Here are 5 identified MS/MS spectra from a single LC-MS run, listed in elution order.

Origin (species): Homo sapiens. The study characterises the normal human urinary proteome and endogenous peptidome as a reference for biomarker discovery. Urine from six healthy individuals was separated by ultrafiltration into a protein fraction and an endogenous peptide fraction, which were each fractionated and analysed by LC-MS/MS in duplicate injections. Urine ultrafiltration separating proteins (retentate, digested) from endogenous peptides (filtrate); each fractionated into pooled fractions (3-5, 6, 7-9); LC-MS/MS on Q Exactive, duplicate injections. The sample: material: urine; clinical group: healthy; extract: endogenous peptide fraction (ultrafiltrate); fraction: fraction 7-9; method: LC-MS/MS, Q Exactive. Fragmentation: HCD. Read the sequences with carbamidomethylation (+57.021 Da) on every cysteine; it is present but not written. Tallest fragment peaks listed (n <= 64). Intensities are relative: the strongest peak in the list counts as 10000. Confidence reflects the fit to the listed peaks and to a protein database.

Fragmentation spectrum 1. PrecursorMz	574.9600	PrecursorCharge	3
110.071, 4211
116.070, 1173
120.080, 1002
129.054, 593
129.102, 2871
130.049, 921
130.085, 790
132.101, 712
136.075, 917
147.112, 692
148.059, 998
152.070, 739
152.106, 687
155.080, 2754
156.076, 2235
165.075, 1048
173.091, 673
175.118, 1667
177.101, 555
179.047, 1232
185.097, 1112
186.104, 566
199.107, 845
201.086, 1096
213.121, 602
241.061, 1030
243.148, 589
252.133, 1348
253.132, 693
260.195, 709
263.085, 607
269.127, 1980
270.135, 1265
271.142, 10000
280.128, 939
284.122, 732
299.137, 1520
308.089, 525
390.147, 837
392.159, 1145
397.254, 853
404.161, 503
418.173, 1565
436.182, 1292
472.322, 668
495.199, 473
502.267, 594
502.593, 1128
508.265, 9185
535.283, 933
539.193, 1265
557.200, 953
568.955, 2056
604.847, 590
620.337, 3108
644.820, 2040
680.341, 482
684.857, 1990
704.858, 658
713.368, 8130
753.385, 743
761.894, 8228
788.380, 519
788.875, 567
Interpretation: (+42.01)-GTPGEGLGRCSHALIR
Confidence: 90%
Chemical formula: C71H119N25O23S | Error: -2.9 ppm | Bonds covered: 7 of 15 | Protein's organism: Homo sapiens
Identified fragments:
110.07	imm(H)
173.09	a_2
175.12	y_1
201.09	b_2
280.13	b_3-H2O
284.12	int. PGE
472.32	y_4
508.27	y_14+++
535.28	y_9++
568.96	parent-H2O+++
620.34	y_11++
684.86	y_12++
704.86	y_13-NH3++
713.37	y_13++
753.39	y_14-NH3++
761.89	y_14++

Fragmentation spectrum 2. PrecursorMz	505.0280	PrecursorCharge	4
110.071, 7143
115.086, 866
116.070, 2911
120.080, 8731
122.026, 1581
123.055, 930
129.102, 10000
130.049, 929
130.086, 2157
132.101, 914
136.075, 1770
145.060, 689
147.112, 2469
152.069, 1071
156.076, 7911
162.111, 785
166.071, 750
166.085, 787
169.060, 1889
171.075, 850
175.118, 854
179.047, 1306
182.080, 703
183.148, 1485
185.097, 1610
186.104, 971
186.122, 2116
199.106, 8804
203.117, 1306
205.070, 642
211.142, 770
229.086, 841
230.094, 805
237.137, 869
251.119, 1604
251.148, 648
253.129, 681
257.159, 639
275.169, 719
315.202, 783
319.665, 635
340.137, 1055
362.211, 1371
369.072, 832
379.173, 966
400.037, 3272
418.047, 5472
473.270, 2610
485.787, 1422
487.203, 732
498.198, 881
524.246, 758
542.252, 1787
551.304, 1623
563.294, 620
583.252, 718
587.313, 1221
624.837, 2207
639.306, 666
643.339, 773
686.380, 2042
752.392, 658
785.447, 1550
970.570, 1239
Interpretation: QNTKSPLFMGKVVNPTQK
Confidence: 99%
Chemical formula: C89H149N25O26S | Error: +0.1 ppm | Bonds covered: 9 of 17 | Protein's organism: Homo sapiens
Identified fragments:
120.08	imm(F)
129.10	y_1-H2O
130.09	y_1-NH3
147.11	y_1
237.14	y_4++
257.16	y_2-H2O
275.17	y_2
319.67	b_6-H2O++
473.27	y_4
485.79	y_9++
542.25	b_5-NH3
551.30	y_10++
587.31	y_5
624.84	y_11++
639.31	b_6-NH3
686.38	y_6
752.39	b_7-NH3
785.45	y_7
970.57	y_9

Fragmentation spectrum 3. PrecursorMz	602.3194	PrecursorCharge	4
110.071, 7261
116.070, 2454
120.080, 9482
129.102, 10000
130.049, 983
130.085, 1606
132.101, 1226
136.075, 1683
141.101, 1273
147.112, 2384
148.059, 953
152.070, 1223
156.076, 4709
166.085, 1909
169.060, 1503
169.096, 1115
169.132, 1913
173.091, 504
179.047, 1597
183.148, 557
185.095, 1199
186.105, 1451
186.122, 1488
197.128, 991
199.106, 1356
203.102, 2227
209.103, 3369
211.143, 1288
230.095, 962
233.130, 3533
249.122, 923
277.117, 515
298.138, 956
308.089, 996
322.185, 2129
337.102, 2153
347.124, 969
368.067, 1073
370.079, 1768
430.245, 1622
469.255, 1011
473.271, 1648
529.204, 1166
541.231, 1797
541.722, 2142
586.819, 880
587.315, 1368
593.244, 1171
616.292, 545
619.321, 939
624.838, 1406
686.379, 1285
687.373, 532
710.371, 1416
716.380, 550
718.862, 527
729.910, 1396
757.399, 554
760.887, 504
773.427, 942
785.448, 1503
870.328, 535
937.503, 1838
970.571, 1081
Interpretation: M(+15.99)IEQNTKSPLFMGKVVNPTQK
Confidence: 90%
Chemical formula: C105H176N28O32S2 | Error: +1.6 ppm | Bonds covered: 9 of 20 | Protein's organism: Homo sapiens
Identified fragments:
120.08	imm(F)
129.10	y_1-H2O
130.09	y_1-NH3
147.11	y_1
197.13	b_2-CH4SO
233.13	a_2
473.27	y_4
587.32	y_5
624.84	y_11++
686.38	y_6
718.86	b_12++
729.91	y_13++
773.43	y_14++
785.45	y_7
970.57	y_9

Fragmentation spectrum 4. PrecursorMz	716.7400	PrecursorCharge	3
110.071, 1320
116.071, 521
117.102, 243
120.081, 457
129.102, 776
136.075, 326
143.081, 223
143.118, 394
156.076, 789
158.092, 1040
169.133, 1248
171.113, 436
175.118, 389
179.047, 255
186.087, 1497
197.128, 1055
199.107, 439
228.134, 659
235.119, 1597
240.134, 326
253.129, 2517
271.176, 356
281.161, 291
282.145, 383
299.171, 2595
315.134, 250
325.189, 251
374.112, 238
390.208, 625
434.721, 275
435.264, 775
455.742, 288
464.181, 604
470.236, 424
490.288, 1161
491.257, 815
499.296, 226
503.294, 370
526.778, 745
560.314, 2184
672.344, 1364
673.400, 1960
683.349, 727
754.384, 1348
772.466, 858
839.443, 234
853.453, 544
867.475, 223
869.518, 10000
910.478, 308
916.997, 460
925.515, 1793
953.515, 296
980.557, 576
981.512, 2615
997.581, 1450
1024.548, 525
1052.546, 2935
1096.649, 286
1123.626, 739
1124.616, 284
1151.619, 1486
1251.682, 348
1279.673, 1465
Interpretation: NALPARSEAAAVQPVIGISQR
Confidence: 90%
Chemical formula: C92H158N30O29 | Error: +7.9 ppm | Bonds covered: 14 of 20 | Protein's organism: Homo sapiens
Identified fragments:
143.08	int. AA
143.12	int. AV-CO
158.09	a_2
169.13	int. PV-CO
171.11	int. AV
175.12	y_1
186.09	b_2
197.13	int. PV
228.13	int. VQ
271.18	a_3
281.16	b_3-H2O
282.15	b_3-NH3
299.17	b_3
325.19	int. VQP
390.21	y_3
435.26	y_8++
455.74	b_9++
490.29	y_9-H2O++
491.26	b_10++
499.30	y_9++
503.29	y_4
526.78	b_11++
560.31	y_5
673.40	y_6
772.47	y_7
839.44	b_8
869.52	y_8
910.48	b_9
917.00	y_18-NH3++
925.52	y_18++
953.52	a_10
980.56	y_9-NH3
981.51	b_10
997.58	y_9
1024.55	a_11
1052.55	b_11
1096.65	y_10
1123.63	a_12
1151.62	b_12
1251.68	a_13
1279.67	b_13

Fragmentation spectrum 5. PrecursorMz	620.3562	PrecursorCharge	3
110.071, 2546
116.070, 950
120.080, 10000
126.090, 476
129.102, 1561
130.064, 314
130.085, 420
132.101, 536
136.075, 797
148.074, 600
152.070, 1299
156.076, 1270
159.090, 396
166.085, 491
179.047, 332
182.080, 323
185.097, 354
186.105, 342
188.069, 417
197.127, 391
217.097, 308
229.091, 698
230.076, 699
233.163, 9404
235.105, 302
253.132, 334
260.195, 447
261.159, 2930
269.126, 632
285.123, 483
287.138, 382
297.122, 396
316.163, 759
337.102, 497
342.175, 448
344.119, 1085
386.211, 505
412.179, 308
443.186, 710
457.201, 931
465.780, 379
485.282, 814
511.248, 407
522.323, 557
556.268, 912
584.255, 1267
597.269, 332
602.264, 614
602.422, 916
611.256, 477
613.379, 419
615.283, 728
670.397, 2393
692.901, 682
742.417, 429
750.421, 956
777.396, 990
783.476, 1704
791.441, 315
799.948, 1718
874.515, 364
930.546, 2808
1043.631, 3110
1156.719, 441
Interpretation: FIVDNNILFLGKVNRP
Confidence: 99%
Chemical formula: C87H139N23O22 | Error: +0.1 ppm | Bonds covered: 12 of 15 | Protein's organism: Homo sapiens
Identified fragments:
116.07	y_1
120.08	imm(F)
185.10	y_3-NH3++
229.09	int. NN
230.08	int. DN
233.16	a_2
261.16	b_2
342.18	int. NNI
344.12	int. DNN
386.21	y_3
443.19	int. VDNN
457.20	int. DNNI
465.78	y_8++
485.28	y_4
522.32	y_9++
613.38	y_5
670.40	y_6
692.90	y_12++
750.42	y_13++
783.48	y_7
791.44	y_14-NH3++
799.95	y_14++
930.55	y_8
1043.63	y_9
1156.72	y_10